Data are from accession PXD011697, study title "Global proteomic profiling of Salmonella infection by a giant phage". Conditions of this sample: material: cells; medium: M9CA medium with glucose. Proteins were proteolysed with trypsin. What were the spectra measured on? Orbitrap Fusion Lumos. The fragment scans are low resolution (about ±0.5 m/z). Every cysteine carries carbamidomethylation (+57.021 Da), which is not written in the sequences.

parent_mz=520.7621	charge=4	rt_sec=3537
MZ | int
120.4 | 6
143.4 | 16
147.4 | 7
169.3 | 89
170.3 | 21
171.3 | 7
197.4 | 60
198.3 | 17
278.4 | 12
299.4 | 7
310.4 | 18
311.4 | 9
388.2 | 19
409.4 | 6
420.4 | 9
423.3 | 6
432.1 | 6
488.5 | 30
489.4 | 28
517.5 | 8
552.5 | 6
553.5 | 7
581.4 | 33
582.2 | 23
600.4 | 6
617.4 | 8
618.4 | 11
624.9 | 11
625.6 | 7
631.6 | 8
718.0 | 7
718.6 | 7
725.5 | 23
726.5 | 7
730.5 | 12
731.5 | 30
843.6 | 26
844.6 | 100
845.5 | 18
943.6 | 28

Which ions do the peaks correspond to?
147.4 [y1+]; 299.4 [b3+]; 388.2 [y10+++]; 517.5 [b5+]; 581.4 [y10++]; 618.4 [a6+]; 624.9 [y11++]; 725.5 [y6+]; 726.5 [y6+ 13C]; 844.6 [y7-H2O+]; 845.5 [y7-H2O+ 13C]

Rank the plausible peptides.
1. GLQFAEDASPMAHPIRPDK (almost certain)

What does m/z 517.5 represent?
That peak, m/z 517.5, is b5+: the first 5 residues (GLQFA), charge 1+.

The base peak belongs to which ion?
Assignment for m/z 844.6: y7-H2O+, i.e. the last 7 residues (HPIRPDK), charge 1+ after loss of water.

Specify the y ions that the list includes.
y1, y6, y10 and y11.